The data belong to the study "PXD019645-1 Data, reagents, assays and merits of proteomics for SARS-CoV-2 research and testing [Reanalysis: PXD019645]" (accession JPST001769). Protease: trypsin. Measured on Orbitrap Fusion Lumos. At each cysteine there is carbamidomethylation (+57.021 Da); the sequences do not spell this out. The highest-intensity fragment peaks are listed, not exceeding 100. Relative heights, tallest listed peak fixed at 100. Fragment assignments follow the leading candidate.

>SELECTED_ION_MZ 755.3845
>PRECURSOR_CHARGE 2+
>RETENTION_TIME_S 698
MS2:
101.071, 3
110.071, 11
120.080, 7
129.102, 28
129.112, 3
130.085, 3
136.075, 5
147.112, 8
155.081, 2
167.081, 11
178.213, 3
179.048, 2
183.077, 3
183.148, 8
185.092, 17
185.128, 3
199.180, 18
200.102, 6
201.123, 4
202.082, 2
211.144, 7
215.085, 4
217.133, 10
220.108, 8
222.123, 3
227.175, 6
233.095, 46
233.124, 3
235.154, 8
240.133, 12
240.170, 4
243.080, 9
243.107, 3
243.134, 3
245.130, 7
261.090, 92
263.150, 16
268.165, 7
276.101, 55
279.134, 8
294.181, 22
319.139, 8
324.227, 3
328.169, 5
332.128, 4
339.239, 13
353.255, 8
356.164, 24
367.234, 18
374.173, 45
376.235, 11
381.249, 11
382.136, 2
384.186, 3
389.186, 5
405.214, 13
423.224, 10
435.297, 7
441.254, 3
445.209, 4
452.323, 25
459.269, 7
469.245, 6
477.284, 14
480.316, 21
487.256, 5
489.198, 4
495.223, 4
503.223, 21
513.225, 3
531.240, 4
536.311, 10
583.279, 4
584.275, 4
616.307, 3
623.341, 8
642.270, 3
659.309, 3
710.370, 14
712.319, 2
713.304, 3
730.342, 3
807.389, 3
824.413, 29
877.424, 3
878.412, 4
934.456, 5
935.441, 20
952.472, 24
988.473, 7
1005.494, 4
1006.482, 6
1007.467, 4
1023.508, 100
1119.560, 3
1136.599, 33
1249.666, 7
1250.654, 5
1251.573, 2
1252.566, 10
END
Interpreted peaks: 147.112 = y1, 294.181 = y2, 423.224 = y3, 536.311 = y4, 623.341 = y5, 710.370 = y6, 824.413 = y7, 952.472 = y8, 1023.508 = y9, 1136.599 = y10, 1249.666 = y11, 261.090 = b2, 374.173 = b3, 487.256 = b4, 129.102 = y1-H2O, 130.085 = y1-NH3, 405.214 = y3-H2O, 807.389 = y7-NH3, 934.456 = y8-H2O, 935.441 = y8-NH3, 1005.494 = y9-H2O, 1006.482 = y9-NH3, 1119.560 = y10-NH3, 243.080 = b2-H2O, 356.164 = b3-H2O, 469.245 = b4-H2O, 233.095 = a2, 185.128 = int(IA), 199.180 = int(LI-CO), 200.102 = int(AQ), 201.123 = int(SL), 202.082 = int(NS), 227.175 = int(LI), 243.107 = int(QN), 243.134 = int(LE), 245.130 = int(ML), 101.071 = immonium Q, 120.080 = immonium F
Interpretation: EMLIAQNSSLEFK (99%)
Formula: C66H108N16O22S | Theoretical neutral mass: 1508.7545 Da | Backbone bonds with an ion: 11 of 12 | Precursor neutral mass: 1508.754 Da | Residues whose order the peaks leave open: E1-M2